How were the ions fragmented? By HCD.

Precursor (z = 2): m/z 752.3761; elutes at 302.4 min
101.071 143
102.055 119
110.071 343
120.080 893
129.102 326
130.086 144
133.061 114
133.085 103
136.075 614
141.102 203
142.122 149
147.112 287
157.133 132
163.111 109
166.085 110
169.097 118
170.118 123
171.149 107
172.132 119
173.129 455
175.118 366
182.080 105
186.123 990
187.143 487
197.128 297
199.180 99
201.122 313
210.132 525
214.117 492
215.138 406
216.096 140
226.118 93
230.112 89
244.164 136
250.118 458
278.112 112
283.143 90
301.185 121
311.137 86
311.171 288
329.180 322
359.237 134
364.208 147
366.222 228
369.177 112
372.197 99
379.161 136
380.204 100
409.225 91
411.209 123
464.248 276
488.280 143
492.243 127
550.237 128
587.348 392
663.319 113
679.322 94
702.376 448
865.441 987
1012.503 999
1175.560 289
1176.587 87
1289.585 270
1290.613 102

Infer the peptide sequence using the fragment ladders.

Precursor m/z = 752.3761, charge = 2+, neutral mass = 1502.738 Da.

y series (read from the C-terminus; start 19.018, water plus a proton):
y1 175.118: +156.100 = R
y3 359.237: +184.119 = a gap (could be A + L/I, in either order)
y4 488.280: +129.043 = E
y5 587.348: +99.068 = V
y6 702.376: +115.028 = D
y7 865.441: +163.065 = Y
y8 1012.503: +147.062 = F
y9 1175.560: +163.057 = Y
Difference between MH+ and the last y ion: 328.18 = a gap that this step does not resolve

Take a proton (1.007) as the start and read the b series from the N-terminus:
b2 215.138: +214.131 = a gap (could be L/I + T, in either order)
b3 329.180: +114.042 = N
b4 492.243: +163.063 = Y

These steps get as far as (214.131 Da)NYFYDVE(184.119 Da)R, leaving the gaps open.

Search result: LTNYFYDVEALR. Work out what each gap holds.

214.131 = LT (calculated 214.132)
184.119 = AL (calculated 184.121)
Calculated mass 1502.741 Da; observed 1502.738 Da.

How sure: 99%
Fragment matches: {"1012.503": "y8+", "865.441": "y7+", "120.080": "imm. F", "136.075": "imm. Y", "187.143": "a2+", "250.118": "int(NY-CO)", "702.376": "y6+", "215.138": "b2+", "587.348": "y5+", "175.118": "y1+", "329.180": "b3+", "197.128": "b2-H2O+", "1175.560": "y9+", "311.171": "b3-H2O+", "464.248": "a4+", "488.280": "y4+", "216.096": "int(TN)", "379.161": "int(TNY)", "359.237": "y3+", "492.243": "b4+", "301.185": "a3+", "102.055": "imm. E", "278.112": "int(NY)", "283.143": "int(YF-CO)", "311.137": "int(YF)"}